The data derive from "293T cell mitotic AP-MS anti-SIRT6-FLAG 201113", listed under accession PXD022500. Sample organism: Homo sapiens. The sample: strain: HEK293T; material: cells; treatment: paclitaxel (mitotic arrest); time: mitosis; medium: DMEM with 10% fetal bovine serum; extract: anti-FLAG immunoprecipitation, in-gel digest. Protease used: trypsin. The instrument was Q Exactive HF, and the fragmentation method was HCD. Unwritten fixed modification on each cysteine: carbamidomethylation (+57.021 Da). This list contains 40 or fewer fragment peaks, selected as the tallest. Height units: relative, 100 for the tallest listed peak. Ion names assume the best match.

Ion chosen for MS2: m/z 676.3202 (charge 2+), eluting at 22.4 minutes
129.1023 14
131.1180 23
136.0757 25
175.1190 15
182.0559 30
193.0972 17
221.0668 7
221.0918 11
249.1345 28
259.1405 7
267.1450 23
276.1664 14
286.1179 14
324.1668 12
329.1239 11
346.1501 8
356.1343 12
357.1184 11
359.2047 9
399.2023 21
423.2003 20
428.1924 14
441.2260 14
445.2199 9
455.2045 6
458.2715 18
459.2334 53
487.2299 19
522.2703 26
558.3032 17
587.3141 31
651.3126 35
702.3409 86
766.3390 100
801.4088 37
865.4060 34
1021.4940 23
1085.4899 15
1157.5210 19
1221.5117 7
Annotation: 136.0757 is Imm-Y, 175.1190 is y1, 193.0972 is internal-GY-CO, 221.0918 is internal-GY, 249.1345 is b2-H2O, 259.1405 is y2-NH3, 267.1450 is b2, 276.1664 is y2, 324.1668 is b3, 359.2047 is y3-CH4SO, 423.2003 is y3, 458.2715 is y4-CH4SO, 459.2334 is a4, 487.2299 is b4, 522.2703 is y4, 587.3141 is y5-CH4SO, 651.3126 is y5, 702.3409 is y6-CH4SO, 766.3390 is y6, 801.4088 is y7-CH4SO, 865.4060 is y7, 1021.4940 is y9-CH4SO, 1085.4899 is y9, 1221.5117 is y10-NH3
Best candidate: IH[Oxidation]GYVDEVM[Oxidation]TR (0.75)
Neutral mass: 1350.626 Da